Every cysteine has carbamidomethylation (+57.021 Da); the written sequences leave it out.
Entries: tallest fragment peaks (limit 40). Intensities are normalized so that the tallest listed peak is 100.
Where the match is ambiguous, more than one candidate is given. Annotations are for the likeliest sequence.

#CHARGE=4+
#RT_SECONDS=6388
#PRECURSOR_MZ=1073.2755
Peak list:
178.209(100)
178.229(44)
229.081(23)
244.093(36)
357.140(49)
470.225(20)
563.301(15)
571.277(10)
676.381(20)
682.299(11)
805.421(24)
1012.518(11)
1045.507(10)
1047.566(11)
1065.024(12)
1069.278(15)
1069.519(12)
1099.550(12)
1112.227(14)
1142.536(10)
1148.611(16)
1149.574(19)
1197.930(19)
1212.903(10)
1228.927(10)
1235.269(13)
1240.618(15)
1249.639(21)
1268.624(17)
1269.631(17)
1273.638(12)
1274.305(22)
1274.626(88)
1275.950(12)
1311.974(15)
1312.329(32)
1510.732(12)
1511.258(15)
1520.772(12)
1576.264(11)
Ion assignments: y5 at 563.301, y6 +L at 676.381, y7 +E at 805.421, y8 +K[GG] at 1047.566, y9 +T at 1148.611, y10 +T at 1249.639, y19++ at 1099.550, y26++ at 1510.732, y32+++ at 1240.618, y33+++ +T at 1274.305, y34+++ +L at 1311.974, b2 +[Acetyl]-AD at 229.081, b3 +Q at 357.140, b4 +L at 470.225, b5 +T at 571.277, b6-H2O at 682.299
Leading candidate: [Acetyl]-ADQLTEEQIAEFKEAFSLFDKDGDGTITTK[GG]ELGTVMR
P(correct): 0.90
Modified residues: acetylation on the N-terminus and a diglycine remnant of ubiquitin on K30
Monoisotopic mass: 4289.0686 Da
Mass error: +1.0 ppm
Matched intensity: 35%
Species: Homo sapiens
Precursor neutral mass: 4289.073 Da
Order taken from the database: A1-D2, E6-E11, F12-L18, F19-I27, G33-R37

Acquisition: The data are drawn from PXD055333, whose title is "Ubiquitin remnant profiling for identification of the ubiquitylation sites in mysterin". The material is from Homo sapiens. Conditions of this sample: strain: HEK293T; material: cells; genotype: mysterin RING finger and RZ finger mutant (H4014N/H4509A) overexpression; extract: K-ε-GG ubiquitin remnant peptide enrichment. Proteins were digested with trypsin. Setup: Orbitrap Fusion Lumos, HCD.